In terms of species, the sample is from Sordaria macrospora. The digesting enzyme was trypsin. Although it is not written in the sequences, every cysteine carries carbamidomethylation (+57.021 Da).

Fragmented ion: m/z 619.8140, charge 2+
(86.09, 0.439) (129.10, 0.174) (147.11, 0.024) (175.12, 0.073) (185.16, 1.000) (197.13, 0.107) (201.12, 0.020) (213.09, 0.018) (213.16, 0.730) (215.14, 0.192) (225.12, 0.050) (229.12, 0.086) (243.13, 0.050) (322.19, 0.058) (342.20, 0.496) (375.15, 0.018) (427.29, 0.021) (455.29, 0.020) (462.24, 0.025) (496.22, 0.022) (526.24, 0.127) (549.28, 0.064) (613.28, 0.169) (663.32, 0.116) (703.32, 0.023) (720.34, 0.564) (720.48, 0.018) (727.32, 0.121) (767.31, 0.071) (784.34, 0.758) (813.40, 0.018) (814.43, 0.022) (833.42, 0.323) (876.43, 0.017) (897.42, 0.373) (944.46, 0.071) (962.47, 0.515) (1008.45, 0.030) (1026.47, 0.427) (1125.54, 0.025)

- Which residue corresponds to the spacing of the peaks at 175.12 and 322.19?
  Measured gap 147.07 versus residue mass 147.07: a match to phenylalanine (F).

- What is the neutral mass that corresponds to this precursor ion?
  1237.613 Da, where the mass equals 2 times (m/z − 1.00728).

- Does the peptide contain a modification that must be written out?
  Yes. Modification list: oxidation on M9.

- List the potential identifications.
  LVEIGNSGM(+15.99)FR
Chance of being right: 99%

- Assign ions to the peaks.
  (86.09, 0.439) [L/I immonium] (129.10, 0.174) [unknown] (147.11, 0.024) [unknown] (175.12, 0.073) [y1] (185.16, 1.000) [a2] (197.13, 0.107) [unknown] (201.12, 0.020) [internal VE-CO] (213.09, 0.018) [unknown] (213.16, 0.730) [b2] (215.14, 0.192) [internal EI-CO] (225.12, 0.050) [internal EI-H2O] (229.12, 0.086) [internal VE] (243.13, 0.050) [internal EI] (322.19, 0.058) [y2] (342.20, 0.496) [b3] (375.15, 0.018) [unknown] (427.29, 0.021) [a4] (455.29, 0.020) [b4] (462.24, 0.025) [y4-CH4SO] (496.22, 0.022) [unknown] (526.24, 0.127) [y4] (549.28, 0.064) [y5-CH4SO] (613.28, 0.169) [y5] (663.32, 0.116) [y6-CH4SO] (703.32, 0.023) [unknown] (720.34, 0.564) [y7-CH4SO] (720.48, 0.018) [unknown] (727.32, 0.121) [y6] (767.31, 0.071) [y7-NH3] (784.34, 0.758) [y7] (813.40, 0.018) [unknown] (814.43, 0.022) [unknown] (833.42, 0.323) [y8-CH4SO] (876.43, 0.017) [unknown] (897.42, 0.373) [y8] (944.46, 0.071) [unknown] (962.47, 0.515) [y9-CH4SO] (1008.45, 0.030) [unknown] (1026.47, 0.427) [y9] (1125.54, 0.025) [y10]

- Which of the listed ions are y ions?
  y1, y2, y4, y5, y6, y7, y8, y9 and y10.